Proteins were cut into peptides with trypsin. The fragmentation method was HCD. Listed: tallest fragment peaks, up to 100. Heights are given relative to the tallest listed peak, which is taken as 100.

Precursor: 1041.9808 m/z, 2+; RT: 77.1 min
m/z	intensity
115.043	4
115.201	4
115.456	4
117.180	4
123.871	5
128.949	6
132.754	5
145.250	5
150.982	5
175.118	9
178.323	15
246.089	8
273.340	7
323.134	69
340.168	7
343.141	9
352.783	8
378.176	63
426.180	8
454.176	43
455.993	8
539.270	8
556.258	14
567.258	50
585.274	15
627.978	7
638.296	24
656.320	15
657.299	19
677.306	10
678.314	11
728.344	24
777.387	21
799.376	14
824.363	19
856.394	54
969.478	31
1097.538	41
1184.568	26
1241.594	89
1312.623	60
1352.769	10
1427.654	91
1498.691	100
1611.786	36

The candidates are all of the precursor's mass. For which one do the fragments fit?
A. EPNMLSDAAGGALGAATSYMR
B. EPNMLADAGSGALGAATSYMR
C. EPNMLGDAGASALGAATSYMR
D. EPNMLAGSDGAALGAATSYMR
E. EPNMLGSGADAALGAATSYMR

B; EPNMLADAGSGALGAATSYMR. b and y ions with a match: 11 for A, 15 for B, 10 for C, 12 for D and 10 for E.

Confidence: confident, 99%
Peaks accounted for: y1+ +R at 175.118; y4+ +SYM at 556.258; y5+ +T at 657.299; y6+ +A at 728.344; y7+ +A at 799.376; y8+ +G at 856.394; y9+ +L at 969.478; y11+ +GA at 1097.538; y12+ +S at 1184.568; y13+ +G at 1241.594; y14+ +A at 1312.623; y15+ +D at 1427.654; y16+ +A at 1498.691; y17+ +L at 1611.786; b5+ at 585.274; b3-H2O+ at 323.134; b4-H2O+ at 454.176; b5-H2O+ at 567.258; b6-H2O+ at 638.296; b8-H2O+ at 824.363; internal NM at 246.089; internal PNM at 343.141